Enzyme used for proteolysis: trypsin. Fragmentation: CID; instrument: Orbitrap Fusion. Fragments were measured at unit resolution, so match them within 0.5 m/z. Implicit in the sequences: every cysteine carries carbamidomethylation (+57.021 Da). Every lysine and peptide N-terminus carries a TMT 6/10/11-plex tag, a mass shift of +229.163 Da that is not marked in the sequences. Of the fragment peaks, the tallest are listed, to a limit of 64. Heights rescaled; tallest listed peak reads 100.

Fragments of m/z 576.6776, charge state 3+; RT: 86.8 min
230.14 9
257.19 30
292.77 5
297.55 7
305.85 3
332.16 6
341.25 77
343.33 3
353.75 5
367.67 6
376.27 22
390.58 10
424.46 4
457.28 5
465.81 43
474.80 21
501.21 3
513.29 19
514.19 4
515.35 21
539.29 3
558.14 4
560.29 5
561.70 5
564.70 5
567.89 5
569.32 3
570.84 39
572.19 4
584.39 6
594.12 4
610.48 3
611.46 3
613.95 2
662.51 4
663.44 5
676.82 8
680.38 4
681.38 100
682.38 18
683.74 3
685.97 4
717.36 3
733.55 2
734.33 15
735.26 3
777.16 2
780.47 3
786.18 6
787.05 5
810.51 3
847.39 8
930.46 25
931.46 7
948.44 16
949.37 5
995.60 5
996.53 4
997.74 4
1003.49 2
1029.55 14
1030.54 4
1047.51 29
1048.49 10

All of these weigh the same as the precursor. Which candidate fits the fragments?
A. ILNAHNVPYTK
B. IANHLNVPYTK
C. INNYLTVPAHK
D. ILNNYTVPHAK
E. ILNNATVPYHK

Option C, INNYLTVPAHK. Matched b and y fragment ions: 4 for A, 3 for B, 16 for C, 13 for D and 6 for E.

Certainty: confident, 99%
Peak identities:
376.27 y1
513.29 y2
257.19 y2(2+)
584.39 y3
681.38 y4
341.25 y4(2+)
780.47 y5
390.58 y5(2+)
343.33 b1
457.28 b2
734.33 b4
847.39 b5
948.44 b6
474.80 b6(2+)
1047.51 b7
676.82 b10(2+)
717.36 b4-NH3
930.46 b6-H2O
465.81 b6-H2O(2+)
1029.55 b7-H2O
515.35 b7-H2O(2+)
570.84 precursor-H2O(3+)
514.19 y2 isotope
682.38 y4 isotope
735.26 b4 isotope
949.37 b6 isotope
1048.49 b7 isotope